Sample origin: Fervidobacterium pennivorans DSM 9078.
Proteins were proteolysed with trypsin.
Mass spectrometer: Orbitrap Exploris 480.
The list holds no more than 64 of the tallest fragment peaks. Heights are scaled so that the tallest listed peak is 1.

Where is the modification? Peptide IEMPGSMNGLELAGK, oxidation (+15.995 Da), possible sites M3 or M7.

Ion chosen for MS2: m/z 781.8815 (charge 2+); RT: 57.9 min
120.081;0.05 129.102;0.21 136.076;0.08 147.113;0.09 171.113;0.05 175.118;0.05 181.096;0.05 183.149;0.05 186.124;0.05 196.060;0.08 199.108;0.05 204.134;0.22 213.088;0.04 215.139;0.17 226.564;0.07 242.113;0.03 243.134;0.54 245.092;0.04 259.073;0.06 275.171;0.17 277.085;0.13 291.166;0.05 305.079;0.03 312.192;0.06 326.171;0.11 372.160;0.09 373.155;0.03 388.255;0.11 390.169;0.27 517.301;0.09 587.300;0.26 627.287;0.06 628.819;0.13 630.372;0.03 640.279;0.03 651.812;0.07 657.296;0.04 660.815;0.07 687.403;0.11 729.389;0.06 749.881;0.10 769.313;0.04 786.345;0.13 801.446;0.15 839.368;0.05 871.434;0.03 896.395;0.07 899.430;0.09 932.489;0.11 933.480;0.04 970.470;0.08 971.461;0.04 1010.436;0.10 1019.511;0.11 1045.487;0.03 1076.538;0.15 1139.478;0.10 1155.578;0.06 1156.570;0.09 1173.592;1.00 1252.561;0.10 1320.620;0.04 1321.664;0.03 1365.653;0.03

On the basis of b3 at 390.169, y12 2+ at 587.300 and y12 at 1173.592, the site that fits is M3, not M7. The modification resides on M3; written in full, IEM[Oxidation]PGSMNGLELAGK.

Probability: 99%
Fragment annotation:
y12 1173.592
b2 243.134
b3 390.169
y12 2+ 587.300
y2 204.134
y1-H2O 129.102
a2 215.139
y3 275.171
y11 1076.538
y8 801.446
int. EM[Oxidation] 277.085
y13-CH4SO 2+ 628.819
y10 1019.511
y9 932.489
b3-CH4SO 326.171
y7 687.403
y4 388.255
precursor-CH4SO 2+ 749.881
y12-NH3 1156.570
y1 147.113
b3-H2O 372.160
y5 517.301
y13-H2O 2+ 651.812
y13 2+ 660.815
y12-H2O 1155.578
int. EM[Oxidation]-H2O 259.073
int. GL 171.113
y2-H2O 186.124
y13 1320.620
int. PGS 242.113
int. PGSM 373.155